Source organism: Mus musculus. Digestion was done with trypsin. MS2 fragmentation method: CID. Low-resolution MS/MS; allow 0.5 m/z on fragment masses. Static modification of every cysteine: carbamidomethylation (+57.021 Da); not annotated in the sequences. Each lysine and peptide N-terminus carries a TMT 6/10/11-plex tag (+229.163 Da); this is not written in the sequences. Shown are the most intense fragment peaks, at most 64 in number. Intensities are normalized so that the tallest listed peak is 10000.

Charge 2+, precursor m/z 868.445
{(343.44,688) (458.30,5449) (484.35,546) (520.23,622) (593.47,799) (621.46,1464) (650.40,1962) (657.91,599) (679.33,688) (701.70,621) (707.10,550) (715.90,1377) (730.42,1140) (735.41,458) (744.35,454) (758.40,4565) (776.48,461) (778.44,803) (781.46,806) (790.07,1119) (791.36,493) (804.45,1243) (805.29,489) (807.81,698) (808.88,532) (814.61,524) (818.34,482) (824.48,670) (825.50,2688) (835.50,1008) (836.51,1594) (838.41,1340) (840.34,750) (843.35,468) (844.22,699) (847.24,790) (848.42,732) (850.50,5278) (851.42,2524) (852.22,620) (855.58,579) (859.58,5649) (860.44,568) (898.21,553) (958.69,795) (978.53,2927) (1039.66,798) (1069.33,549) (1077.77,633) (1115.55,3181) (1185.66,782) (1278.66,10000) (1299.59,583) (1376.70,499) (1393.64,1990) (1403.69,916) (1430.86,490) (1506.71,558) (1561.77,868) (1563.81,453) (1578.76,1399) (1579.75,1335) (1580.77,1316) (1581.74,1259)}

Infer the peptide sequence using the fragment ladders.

The precursor ion (m/z 868.445, charge 2+) has a neutral mass of 1734.875 Da.

y ions: C-terminus first, starting mass water plus a proton (19.018):
y? 679.33: +660.31 = an unresolved gap
y? 778.44: +99.11 = V
y? 978.53: +200.09 = a gap, perhaps A + E, or L/I + S, or T + V
y? 1115.55: +137.02 = H
y? 1278.66: +163.11 = Y
y? 1393.64: +114.98 = D
Intact peptide (MH+) less the final y ion: 342.24 = L/I with the terminal +229.16

b series, N-terminal end first, starting from the mass of a proton (1.007):
b2 458.30: +457.29 = a gap, perhaps D + L/I, or E + V, or M + P, or N + N, after taking off the terminal +229.16
b3 621.46: +163.16 = Y
b4 758.40: +136.94 = H
b? 1185.66: +427.26 = an unresolved gap
b? 1299.59: +113.93 = N
b? 1430.86: +131.27 = M
b? 1561.77: +130.91 = M
Interval from the last b ion to the full peptide (MH+ less H2O): 156.10 = R

Given the precursor mass, the b ion at 1185.66 and the y ion at 679.33 break bonds that are 128.10 apart: Q

Partial sequence: LDYH(200.09 Da)VQNMMR. L stands for leucine or isoleucine, which have the same mass.

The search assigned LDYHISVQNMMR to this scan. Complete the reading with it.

- IS: calculated 200.116, observed 200.09
Calculated mass 1734.875 Da; observed 1734.875 Da.

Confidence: near certain
Ions assigned: 458.30 [b2+], 621.46 [b3+], 650.40 [b9++], 679.33 [y5+], 715.90 [b10++], 730.42 [a4+], 758.40 [b4+], 778.44 [y6+], 781.46 [b11++], 859.58 [precursor-H2O++], 978.53 [y8+], 1039.66 [b7-H2O+], 1115.55 [y9+], 1185.66 [b8+], 1278.66 [y10+], 1299.59 [b9+], 1376.70 [y11-NH3+], 1393.64 [y11+], 1430.86 [b10+], 1561.77 [b11+]